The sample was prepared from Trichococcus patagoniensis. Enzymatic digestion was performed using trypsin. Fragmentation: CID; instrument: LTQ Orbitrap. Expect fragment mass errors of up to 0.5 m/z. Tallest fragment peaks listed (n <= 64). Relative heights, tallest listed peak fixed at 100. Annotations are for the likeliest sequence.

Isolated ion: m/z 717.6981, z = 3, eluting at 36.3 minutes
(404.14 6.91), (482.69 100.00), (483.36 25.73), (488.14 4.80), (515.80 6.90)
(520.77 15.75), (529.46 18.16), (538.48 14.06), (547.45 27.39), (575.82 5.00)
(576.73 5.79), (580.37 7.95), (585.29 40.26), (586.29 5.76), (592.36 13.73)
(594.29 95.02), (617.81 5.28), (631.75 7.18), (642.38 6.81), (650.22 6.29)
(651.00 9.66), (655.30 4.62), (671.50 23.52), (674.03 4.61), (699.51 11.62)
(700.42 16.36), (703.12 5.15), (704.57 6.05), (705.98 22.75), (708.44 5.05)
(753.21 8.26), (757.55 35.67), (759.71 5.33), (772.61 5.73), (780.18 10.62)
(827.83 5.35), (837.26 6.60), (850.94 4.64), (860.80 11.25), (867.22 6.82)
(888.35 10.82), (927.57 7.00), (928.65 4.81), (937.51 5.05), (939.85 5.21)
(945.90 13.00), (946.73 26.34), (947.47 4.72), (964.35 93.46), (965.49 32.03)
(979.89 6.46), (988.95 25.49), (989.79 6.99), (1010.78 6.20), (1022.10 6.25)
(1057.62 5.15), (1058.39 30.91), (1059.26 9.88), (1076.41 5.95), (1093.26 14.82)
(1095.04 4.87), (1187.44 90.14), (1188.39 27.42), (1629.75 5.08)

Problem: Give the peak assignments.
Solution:
| m/z | ion |
|---|---|
| 592.36 | y5 |
| 867.22 | y7 |
| 964.35 | y8 |
| 482.69 | y8^2 |
| 547.45 | y9^2 |
| 946.73 | y16^2 |
| 888.35 | b7 |
| 1058.39 | b9 |
| 529.46 | b9^2 |
| 1187.44 | b10 |
| 594.29 | b10^2 |
| 780.18 | b13^2 |
| 837.26 | b14^2 |
| 939.85 | b16^2 |
| 988.95 | b17^2 |
| 404.14 | y3-NH3 |
| 1076.41 | y9-NH3 |
| 937.51 | y16-H2O^2 |
| 520.77 | b9-H2O^2 |
| 585.29 | b10-H2O^2 |
| 979.89 | b17-H2O^2 |
| 965.49 | y8+i |
| 1059.26 | b9+i |
| 1188.39 | b10+i |

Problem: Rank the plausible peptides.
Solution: MQTLREEGIEPFQNGFVR (0.99)

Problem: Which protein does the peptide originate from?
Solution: Lysine--tRNA ligase (lysS, A0A2T5IPC8), residues 21 to 38.